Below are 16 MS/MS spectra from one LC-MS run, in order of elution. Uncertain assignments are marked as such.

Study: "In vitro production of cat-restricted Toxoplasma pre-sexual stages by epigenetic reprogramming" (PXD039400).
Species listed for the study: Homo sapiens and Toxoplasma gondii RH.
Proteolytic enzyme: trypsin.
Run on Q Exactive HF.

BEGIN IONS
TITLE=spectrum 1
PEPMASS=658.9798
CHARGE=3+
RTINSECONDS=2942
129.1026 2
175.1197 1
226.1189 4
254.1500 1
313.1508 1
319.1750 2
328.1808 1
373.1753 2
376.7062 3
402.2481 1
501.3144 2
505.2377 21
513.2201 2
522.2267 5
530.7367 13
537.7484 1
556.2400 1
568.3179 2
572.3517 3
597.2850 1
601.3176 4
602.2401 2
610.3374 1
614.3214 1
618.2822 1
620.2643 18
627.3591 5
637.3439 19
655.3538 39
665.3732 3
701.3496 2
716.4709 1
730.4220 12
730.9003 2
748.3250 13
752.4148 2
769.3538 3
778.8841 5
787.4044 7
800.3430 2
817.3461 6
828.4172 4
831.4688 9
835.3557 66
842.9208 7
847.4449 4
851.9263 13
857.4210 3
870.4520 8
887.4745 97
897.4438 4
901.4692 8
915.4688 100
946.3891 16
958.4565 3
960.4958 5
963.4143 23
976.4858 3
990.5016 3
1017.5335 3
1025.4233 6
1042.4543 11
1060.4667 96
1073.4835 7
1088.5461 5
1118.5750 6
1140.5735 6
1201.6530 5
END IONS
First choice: RPGLSGSPYPQSQN(+0.98)GSGER (high)
Modifications: deamidation on N14 | Precursor error: -0.8 ppm
Interpreted peaks: y1 = 175.1197, int. PQ = 226.1189, int. PQS = 313.1508, b7-H2O²⁺ = 319.1750, b7²⁺ = 328.1808, b8²⁺ = 376.7062, y5 = 505.2377, y10-NH3²⁺ = 522.2267, y10²⁺ = 530.7367, int. PQSQN(+0.98) = 556.2400, b6 = 568.3179, y6 = 620.2643, a7 = 627.3591, b7-H2O = 637.3439, b7 = 655.3538, y7 = 748.3250, y8-H2O = 817.3461, y8 = 835.3557, a9 = 887.4745, b9 = 915.4688, y9-NH3 = 946.3891, y9 = 963.4143, y10-H2O = 1042.4543, y10 = 1060.4667, b11 = 1140.5735

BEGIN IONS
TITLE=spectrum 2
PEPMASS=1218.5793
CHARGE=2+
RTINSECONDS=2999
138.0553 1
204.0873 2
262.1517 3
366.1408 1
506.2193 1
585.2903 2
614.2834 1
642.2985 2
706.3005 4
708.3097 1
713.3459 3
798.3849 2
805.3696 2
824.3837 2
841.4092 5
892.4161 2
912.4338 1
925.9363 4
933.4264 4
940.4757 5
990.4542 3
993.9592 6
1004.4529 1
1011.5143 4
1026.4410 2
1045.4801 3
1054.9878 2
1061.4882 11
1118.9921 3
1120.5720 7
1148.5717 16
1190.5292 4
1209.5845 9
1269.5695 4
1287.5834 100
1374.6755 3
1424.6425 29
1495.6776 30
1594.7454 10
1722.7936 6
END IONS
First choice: VVEQEGAQVAHPEGAQVAEEDSR isolated at M+1 (high)
Modifications: none
Interpreted peaks: y2 = 262.1517, y4 = 506.2193, b5 = 585.2903, y6 = 706.3005, b7 = 713.3459, y7 = 805.3696, b8-NH3 = 824.3837, b8 = 841.4092, y18²⁺ = 925.9363, y8 = 933.4264, b9 = 940.4757, y19²⁺ = 990.4542, b10 = 1011.5143, y20-H2O²⁺ = 1045.4801, y10 = 1061.4882, a11 = 1120.5720, b11 = 1148.5717, y11 = 1190.5292, y12-H2O = 1269.5695, y12 = 1287.5834, b13 = 1374.6755, y13 = 1424.6425, y14 = 1495.6776, y15 = 1594.7454, y16 = 1722.7936

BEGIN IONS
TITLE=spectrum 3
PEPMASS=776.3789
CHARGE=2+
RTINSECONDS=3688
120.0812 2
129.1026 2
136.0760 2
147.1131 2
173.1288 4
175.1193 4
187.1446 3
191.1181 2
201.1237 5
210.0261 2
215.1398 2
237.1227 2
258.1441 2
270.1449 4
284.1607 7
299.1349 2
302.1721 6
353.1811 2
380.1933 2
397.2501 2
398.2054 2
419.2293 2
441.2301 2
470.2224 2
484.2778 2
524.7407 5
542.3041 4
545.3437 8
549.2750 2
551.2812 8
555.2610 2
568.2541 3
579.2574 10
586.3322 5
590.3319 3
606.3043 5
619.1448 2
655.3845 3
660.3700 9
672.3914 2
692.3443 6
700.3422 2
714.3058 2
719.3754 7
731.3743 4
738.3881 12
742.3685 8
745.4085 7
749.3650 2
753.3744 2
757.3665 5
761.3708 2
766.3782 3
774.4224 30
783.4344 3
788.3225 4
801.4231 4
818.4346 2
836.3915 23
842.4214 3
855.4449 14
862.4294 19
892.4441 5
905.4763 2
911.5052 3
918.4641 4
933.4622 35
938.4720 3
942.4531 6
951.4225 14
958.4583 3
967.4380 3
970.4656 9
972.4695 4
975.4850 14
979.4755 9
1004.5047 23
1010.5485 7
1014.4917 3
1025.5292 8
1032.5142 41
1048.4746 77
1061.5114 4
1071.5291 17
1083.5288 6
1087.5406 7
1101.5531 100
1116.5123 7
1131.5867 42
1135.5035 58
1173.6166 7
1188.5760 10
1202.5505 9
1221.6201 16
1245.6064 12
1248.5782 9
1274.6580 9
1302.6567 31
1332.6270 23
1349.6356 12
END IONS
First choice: AFSGSPAASDDVSLAR isolated at M+1 (high)
Modifications: none
Interpreted peaks: imm. F = 120.0812, y1 = 175.1193, a2 = 191.1181, y5 = 545.3437, y11²⁺ = 551.2812, y6 = 660.3700, y8 = 862.4294, y9 = 933.4622, y10 = 1004.5047, y11 = 1101.5531, y12 = 1188.5760, y13 = 1245.6064, y14 = 1332.6270

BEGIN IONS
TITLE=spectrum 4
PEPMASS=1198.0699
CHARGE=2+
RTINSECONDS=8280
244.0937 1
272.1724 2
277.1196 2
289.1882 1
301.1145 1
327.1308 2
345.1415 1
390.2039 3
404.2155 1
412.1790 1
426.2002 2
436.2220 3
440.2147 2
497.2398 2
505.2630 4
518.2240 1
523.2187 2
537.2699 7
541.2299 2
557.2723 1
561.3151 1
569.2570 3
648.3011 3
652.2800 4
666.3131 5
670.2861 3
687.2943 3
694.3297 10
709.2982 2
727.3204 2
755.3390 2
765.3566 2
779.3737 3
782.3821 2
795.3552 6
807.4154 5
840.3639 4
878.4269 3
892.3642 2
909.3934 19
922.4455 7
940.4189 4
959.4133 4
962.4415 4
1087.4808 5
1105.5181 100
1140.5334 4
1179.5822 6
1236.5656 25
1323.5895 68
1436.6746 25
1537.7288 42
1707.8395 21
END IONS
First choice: GAESVNEGLTISMPVNEETGMTK isolated at M+1 (high)
Modifications: none
Interpreted peaks: int. NE = 244.0937, int. NEG = 301.1145, b4-H2O = 327.1308, b4 = 345.1415, b5-H2O = 426.2002, y4 = 436.2220, int. PVNE = 440.2147, y5 = 537.2699, b6-NH3 = 541.2299, int. PVNEE = 569.2570, y6-H2O = 648.3011, y6 = 666.3131, b7 = 687.2943, y7 = 795.3552, y8-NH3 = 892.3642, y8 = 909.3934, y10 = 1105.5181, y11 = 1236.5656, y12 = 1323.5895, y13 = 1436.6746, y14 = 1537.7288, y16 = 1707.8395

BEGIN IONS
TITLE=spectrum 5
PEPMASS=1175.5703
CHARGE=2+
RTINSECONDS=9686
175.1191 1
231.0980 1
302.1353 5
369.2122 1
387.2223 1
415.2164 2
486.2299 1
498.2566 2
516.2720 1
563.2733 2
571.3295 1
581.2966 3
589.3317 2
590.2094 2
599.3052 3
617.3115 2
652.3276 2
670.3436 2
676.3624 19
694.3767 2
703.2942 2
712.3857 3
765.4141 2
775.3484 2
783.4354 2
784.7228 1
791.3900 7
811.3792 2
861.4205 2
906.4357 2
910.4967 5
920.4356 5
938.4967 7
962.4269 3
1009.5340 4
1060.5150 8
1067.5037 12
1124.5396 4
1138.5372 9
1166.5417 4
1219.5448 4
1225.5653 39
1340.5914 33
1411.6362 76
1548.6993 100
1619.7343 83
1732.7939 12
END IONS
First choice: TEALTTLAHADSAFEDSTLAER isolated at M+1 (high)
Modifications: none
Interpreted peaks: y1 = 175.1191, b2 = 231.0980, b3 = 302.1353, a4 = 387.2223, b4 = 415.2164, b5-H2O = 498.2566, b5 = 516.2720, y5 = 589.3317, b6-H2O = 599.3052, b6 = 617.3115, y6 = 676.3624, b7-H2O = 712.3857, b8-H2O = 783.4354, y7 = 791.3900, a9 = 910.4967, y8 = 920.4356, b9 = 938.4967, b10 = 1009.5340, y9 = 1067.5037, y10 = 1138.5372, parent-NH3²⁺ = 1166.5417, y11 = 1225.5653, y12 = 1340.5914, y13 = 1411.6362, y14 = 1548.6993, y15 = 1619.7343

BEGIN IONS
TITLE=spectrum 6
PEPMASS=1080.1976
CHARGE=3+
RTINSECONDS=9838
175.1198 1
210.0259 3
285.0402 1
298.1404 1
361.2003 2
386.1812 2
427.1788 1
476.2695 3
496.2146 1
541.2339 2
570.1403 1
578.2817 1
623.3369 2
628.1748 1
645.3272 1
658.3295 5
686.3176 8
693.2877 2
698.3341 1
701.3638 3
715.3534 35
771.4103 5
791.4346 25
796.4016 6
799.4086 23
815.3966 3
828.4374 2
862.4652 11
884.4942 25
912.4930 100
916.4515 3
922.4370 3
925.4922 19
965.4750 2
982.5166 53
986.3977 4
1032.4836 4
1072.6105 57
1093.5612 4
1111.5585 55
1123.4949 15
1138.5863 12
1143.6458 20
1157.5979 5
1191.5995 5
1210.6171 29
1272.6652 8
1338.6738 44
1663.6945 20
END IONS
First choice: RGGDSNVLLPEAEGGSTQEGAVEGPLPQEWR isolated at M+3 (high)
Modifications: none
Interpreted peaks: y1 = 175.1198, int. PEA = 298.1404, y2 = 361.2003, b4 = 386.1812, a7 = 658.3295, b7 = 686.3176, y5 = 715.3534, a8 = 771.4103, b8 = 799.4086, y6 = 828.4374, a9 = 884.4942, b9 = 912.4930, y7 = 925.4922, y8-NH3 = 965.4750, y8 = 982.5166, y9-H2O = 1093.5612, y9 = 1111.5585, b11 = 1138.5863, b12-H2O = 1191.5995, y10 = 1210.6171, b13 = 1338.6738

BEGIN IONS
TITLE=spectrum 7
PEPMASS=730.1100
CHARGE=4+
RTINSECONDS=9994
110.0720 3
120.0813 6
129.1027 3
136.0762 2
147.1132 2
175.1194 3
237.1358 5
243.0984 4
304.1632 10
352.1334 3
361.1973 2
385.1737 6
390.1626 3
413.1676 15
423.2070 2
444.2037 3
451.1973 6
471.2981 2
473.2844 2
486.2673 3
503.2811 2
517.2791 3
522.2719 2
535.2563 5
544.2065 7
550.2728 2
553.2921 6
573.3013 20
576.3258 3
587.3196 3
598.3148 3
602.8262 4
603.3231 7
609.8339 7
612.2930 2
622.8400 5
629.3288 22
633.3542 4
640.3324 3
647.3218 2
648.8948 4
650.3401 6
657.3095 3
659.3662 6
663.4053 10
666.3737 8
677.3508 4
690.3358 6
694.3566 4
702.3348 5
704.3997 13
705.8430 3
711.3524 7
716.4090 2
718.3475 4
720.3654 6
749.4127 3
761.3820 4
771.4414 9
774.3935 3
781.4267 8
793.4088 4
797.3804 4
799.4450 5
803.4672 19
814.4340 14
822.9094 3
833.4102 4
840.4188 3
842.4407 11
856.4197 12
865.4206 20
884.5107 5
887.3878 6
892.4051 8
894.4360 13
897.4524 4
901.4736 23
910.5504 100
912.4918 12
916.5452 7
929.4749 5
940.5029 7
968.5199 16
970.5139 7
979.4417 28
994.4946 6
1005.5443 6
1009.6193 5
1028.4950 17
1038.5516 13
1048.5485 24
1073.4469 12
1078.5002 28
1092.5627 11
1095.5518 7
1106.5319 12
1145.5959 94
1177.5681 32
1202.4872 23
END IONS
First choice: VHAVRPVTSAGELLFHEADC(+57.02)C(+57.02)SSFVK isolated at M+1 (fairly high)
Modifications: carbamidomethylation on C20 and carbamidomethylation on C21
Interpreted peaks: imm. H = 110.0720, imm. F = 120.0813, y1-H2O = 129.1027, y1 = 147.1132, b2 = 237.1358, b12²⁺ = 602.8262, b12²⁺ iso1 = 603.3231, y17³⁺ = 657.3095, b13²⁺ = 659.3662, b19³⁺ = 677.3508, y7 = 887.3878, y9 = 1073.4469, b20²⁺ = 1095.5518, y10 = 1202.4872

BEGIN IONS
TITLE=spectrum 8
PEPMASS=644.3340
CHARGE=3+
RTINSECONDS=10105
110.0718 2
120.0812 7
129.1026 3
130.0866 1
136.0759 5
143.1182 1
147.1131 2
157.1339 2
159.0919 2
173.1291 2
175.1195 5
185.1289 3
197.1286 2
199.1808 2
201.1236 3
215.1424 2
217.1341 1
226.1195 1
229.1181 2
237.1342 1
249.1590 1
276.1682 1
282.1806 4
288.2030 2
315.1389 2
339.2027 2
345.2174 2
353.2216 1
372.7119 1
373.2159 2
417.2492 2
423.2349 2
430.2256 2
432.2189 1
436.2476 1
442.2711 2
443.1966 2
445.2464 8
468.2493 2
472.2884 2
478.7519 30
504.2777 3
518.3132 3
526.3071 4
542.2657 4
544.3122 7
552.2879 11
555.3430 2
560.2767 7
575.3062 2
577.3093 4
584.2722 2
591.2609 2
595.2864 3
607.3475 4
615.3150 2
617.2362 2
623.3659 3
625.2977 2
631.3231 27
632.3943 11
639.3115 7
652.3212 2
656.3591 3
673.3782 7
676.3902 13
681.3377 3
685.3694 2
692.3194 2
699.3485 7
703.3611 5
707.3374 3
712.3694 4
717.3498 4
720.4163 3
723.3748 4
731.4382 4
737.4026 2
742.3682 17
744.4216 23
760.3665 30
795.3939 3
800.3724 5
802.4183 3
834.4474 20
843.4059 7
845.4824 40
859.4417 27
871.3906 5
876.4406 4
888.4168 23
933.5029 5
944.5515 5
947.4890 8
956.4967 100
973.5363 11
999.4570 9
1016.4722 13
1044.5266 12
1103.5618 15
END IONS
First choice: LAPALYVWQQEAQQER isolated at M+1 (high)
Modifications: none
Interpreted peaks: imm. Y = 136.0759, a2 = 157.1339, imm. W = 159.0919, y1 = 175.1195, b2 = 185.1289, b3 = 282.1806, b4 = 353.2216, y3 = 432.2189, int. PALY = 445.2464, y4-H2O = 542.2657, int. PALYV = 544.3122, y4 = 560.2767, y5 = 631.3231, y6 = 760.3665, y7-NH3 = 871.3906, y7 = 888.4168, y8-NH3 = 999.4570, y8 = 1016.4722

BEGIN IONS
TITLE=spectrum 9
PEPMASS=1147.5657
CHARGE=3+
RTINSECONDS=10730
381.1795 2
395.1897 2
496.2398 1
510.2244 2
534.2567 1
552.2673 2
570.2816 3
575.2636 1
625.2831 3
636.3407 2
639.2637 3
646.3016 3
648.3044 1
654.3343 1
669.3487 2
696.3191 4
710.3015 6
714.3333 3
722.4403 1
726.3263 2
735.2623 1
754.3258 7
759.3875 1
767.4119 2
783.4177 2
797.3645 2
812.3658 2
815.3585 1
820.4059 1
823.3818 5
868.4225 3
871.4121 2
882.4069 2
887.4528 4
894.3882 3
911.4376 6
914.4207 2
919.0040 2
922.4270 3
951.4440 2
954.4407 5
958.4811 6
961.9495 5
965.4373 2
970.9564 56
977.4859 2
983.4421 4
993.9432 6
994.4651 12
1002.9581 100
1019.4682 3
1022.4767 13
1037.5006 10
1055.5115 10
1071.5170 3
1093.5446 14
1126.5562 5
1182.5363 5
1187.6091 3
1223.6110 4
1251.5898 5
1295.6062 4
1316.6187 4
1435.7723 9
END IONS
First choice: VLEPETLEGSPALVPPAETEEGTAAQIAEEM(+15.99)SK isolated at M+1 (fairly high)
Modifications: oxidation on M31
Interpreted peaks: y3 = 381.1795, int. PPAE = 395.1897, int. PPAET = 496.2398, y4 = 510.2244, y5-CH4SO = 575.2636, int. PPAETE = 625.2831, y5 = 639.2637, y6-CH4SO = 646.3016, b6 = 669.3487, y6 = 710.3015, y7-CH4SO = 759.3875, y15-NH3²⁺ = 797.3645, y7 = 823.3818, y18-CH4SO²⁺ = 922.4270, y8 = 951.4440, y18²⁺ = 954.4407, y9-CH4SO = 958.4811, y19-CH4SO²⁺ = 970.9564, y19-H2O²⁺ = 993.9432, y19²⁺ = 1002.9581, y9 = 1022.4767, b10-H2O = 1037.5006, b10 = 1055.5115, b12 = 1223.6110, y12 = 1251.5898, b14 = 1435.7723

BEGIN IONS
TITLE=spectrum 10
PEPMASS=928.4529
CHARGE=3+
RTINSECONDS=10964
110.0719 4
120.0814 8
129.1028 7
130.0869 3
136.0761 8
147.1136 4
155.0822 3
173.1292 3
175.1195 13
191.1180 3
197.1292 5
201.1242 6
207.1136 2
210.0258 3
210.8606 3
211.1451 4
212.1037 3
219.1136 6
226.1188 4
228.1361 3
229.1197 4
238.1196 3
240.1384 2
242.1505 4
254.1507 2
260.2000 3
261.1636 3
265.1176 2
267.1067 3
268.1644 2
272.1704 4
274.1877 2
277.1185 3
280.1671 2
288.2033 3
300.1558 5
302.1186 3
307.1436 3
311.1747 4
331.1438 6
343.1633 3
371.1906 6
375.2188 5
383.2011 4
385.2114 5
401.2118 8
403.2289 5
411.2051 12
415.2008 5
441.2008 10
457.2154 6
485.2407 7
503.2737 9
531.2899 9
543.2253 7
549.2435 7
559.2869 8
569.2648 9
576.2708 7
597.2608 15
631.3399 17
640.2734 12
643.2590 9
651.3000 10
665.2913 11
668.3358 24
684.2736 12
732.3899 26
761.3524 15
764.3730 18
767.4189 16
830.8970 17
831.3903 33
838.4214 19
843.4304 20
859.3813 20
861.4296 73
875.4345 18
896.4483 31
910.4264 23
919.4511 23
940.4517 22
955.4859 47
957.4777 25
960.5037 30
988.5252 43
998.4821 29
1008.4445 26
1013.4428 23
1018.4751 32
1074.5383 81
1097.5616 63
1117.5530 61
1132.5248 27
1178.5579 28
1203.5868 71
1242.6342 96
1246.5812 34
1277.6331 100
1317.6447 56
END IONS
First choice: LLPASSSMSLAPGM(+15.99)GYENVETEVIDR isolated at M+1 (low) / LLPASSSM(+15.99)SLAPGMGYENVETEVIDR isolated at M+1 (very low) / LLPASSSMSLAP(+15.99)GMGYENVETEVIDR isolated at M+1 (very low)
The peaks do not settle the modification site.
Interpreted peaks for the first candidate: imm. Y = 136.0761, y1 = 175.1195, int. APG = 226.1188, int. PGM(+15.99) = 302.1186, int. ENV = 343.1633, y3 = 403.2289, y5 = 631.3399, y6 = 732.3899, y7-H2O = 843.4304, y7 = 861.4296, y8 = 960.5037, y18²⁺ = 998.4821, y9 = 1074.5383, y10 = 1203.5868

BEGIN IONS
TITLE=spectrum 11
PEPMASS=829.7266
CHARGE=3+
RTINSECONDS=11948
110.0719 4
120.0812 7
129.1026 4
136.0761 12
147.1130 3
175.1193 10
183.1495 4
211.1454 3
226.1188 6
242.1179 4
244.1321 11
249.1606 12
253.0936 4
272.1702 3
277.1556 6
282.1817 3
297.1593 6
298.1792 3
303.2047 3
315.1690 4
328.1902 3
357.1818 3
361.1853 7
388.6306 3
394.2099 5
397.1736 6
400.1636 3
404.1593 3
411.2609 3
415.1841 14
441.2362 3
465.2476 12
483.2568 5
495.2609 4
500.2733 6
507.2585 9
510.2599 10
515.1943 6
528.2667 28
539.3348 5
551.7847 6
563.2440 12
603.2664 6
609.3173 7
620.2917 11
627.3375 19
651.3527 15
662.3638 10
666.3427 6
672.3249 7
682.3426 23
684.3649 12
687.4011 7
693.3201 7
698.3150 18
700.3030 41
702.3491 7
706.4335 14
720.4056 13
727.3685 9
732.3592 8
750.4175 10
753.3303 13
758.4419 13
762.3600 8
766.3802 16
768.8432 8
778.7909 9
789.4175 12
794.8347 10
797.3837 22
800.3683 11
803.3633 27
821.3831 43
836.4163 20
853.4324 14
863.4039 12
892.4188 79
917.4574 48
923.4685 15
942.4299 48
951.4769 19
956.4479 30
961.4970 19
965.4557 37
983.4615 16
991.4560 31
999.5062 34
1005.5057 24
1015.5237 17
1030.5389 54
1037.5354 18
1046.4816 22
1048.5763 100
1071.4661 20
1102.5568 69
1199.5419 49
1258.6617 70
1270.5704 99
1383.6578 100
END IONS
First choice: AATASVAQM(+15.99)ANALAQELEHSDADR isolated at M+1 (fairly high)
Modifications: oxidation on M9
Interpreted peaks: imm. H = 110.0719, y1 = 175.1193, b3-H2O = 226.1188, b3 = 244.1321, b4-H2O = 297.1593, b4 = 315.1690, y3 = 361.1853, int. M(+15.99)ANA = 404.1593, b6-H2O = 483.2568, y5 = 563.2440, y6 = 700.3030, y8 = 942.4299, y9 = 1071.4661, y10 = 1199.5419, y11 = 1270.5704, y12 = 1383.6578

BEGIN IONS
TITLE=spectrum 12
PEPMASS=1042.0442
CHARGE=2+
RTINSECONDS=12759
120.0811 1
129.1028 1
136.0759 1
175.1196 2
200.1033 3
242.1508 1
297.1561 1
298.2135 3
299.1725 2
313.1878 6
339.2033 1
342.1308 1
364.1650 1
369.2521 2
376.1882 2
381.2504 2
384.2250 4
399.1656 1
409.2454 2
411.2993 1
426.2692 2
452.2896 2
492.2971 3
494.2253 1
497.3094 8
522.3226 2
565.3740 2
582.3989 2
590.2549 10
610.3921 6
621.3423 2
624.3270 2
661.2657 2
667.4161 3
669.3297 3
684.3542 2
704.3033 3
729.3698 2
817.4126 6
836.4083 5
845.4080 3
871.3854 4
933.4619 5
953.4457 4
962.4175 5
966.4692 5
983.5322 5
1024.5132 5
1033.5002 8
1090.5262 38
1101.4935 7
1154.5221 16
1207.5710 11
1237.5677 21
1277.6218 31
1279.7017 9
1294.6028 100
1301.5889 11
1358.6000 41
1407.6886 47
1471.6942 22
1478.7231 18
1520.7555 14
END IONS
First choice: IAQLALLGFGTSGSGESGM(+15.99)LR isolated at M+2 (fairly high)
Modifications: oxidation on M19
Interpreted peaks: imm. F = 120.0811, y1 = 175.1196, int. LAL = 298.2135, b3 = 313.1878, int. AQLA = 384.2250, b4-NH3 = 409.2454, int. LALL = 411.2993, b4 = 426.2692, b5 = 497.3094, a6 = 582.3989, b6 = 610.3921, y9-CH4SO = 845.4080, y11-CH4SO = 1033.5002, y12 = 1154.5221, y14-CH4SO = 1294.6028, y13 = 1301.5889, y14 = 1358.6000, y15-CH4SO = 1407.6886, y15 = 1471.6942

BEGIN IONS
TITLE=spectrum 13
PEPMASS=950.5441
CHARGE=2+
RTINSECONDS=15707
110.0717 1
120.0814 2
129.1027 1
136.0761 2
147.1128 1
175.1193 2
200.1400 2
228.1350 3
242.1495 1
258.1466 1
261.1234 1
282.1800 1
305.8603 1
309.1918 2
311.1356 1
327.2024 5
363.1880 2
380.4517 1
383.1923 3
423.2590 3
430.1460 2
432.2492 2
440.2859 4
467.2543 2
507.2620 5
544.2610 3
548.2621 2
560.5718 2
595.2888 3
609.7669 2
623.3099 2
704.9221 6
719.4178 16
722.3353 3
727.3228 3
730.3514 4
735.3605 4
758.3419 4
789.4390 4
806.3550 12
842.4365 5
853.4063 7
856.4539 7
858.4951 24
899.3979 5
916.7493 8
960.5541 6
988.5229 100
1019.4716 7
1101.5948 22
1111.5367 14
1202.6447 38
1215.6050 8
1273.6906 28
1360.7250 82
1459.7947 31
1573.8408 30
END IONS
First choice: QVVLVSATLPGDLVNFAR isolated at M+1 (high)
Modifications: none
Interpreted peaks: imm. F = 120.0814, y1 = 175.1193, a2 = 200.1400, b2 = 228.1350, int. VSA = 258.1466, b3-H2O = 309.1918, b3 = 327.2024, int. LPGD = 383.1923, b4-NH3 = 423.2590, b4 = 440.2859, y4 = 507.2620, y6 = 719.4178, y9 = 988.5229, y10 = 1101.5948, y11 = 1202.6447, y12 = 1273.6906, y13 = 1360.7250, y14 = 1459.7947

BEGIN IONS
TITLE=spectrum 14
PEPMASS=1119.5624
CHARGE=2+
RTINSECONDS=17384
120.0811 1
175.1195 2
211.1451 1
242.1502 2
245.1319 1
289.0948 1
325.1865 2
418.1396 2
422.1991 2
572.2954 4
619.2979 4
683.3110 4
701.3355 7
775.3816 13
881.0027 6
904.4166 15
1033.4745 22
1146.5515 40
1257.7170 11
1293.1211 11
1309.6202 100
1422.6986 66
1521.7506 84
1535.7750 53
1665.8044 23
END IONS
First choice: GLLC(+57.02)GAELLYLEEGVAC(+57.02)NVR isolated at M+2 (high)
Modifications: carbamidomethylation on C4 and carbamidomethylation on C17
Interpreted peaks: y1 = 175.1195, int. C(+57.02)GA = 289.0948, int. C(+57.02)GAE = 418.1396, b6 = 572.2954, y5 = 619.2979, b7-H2O = 683.3110, b7 = 701.3355, y7 = 775.3816, y8 = 904.4166, y9 = 1033.4745, y10 = 1146.5515, y11 = 1309.6202, y12 = 1422.6986, y13 = 1535.7750

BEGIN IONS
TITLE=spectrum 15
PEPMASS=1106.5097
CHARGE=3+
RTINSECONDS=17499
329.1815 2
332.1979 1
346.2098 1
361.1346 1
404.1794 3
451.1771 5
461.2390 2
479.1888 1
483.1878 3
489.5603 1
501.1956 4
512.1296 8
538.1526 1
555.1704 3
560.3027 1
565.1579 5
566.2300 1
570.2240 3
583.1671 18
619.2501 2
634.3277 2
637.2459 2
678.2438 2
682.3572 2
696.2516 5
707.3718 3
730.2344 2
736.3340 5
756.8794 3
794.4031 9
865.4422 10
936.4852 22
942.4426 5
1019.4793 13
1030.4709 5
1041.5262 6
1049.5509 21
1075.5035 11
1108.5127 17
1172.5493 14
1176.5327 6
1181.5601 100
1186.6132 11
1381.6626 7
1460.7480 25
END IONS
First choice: SDSAC(+47.98)AIFIPDEHSAVNYYHLAASFVDQAK (fairly high)
Modifications: trioxidation on C5 | Precursor error: +2.7 ppm
Interpreted peaks: y3-NH3 = 329.1815, int. AIF = 332.1979, y3 = 346.2098, b4 = 361.1346, y4 = 461.2390, int. PDEH = 479.1888, int. C(+47.98)AIF = 483.1878, b5 = 512.1296, a6 = 555.1704, y5 = 560.3027, b6-H2O = 565.1579, b6 = 583.1671, b7-H2O = 678.2438, b7 = 696.2516, y6 = 707.3718, y13²⁺ = 756.8794, y7 = 794.4031, y8 = 865.4422, y9 = 936.4852, y10 = 1049.5509, y19²⁺ = 1075.5035, y21-H2O²⁺ = 1172.5493, y21²⁺ = 1181.5601, y11 = 1186.6132

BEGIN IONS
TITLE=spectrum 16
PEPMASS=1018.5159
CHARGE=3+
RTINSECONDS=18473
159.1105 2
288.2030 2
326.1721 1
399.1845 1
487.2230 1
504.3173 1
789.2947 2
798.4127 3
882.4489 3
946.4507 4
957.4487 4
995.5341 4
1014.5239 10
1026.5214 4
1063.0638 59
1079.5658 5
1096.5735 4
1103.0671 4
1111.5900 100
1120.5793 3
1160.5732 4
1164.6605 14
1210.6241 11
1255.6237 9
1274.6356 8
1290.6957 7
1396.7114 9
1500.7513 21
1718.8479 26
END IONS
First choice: GDSVQC(+57.02)ALPPPLVFASSAGHAETVEMLLR isolated at M+1 (fairly high)
Modifications: carbamidomethylation on C6
Interpreted peaks: y2 = 288.2030, b5 = 487.2230, int. PPPLV = 504.3173, y19²⁺ = 1014.5239, y20²⁺ = 1063.0638, y21-NH3²⁺ = 1103.0671, y21²⁺ = 1111.5900, y11 = 1255.6237, y24-H2O²⁺ = 1274.6356, y13-NH3 = 1396.7114, y14 = 1500.7513, y16 = 1718.8479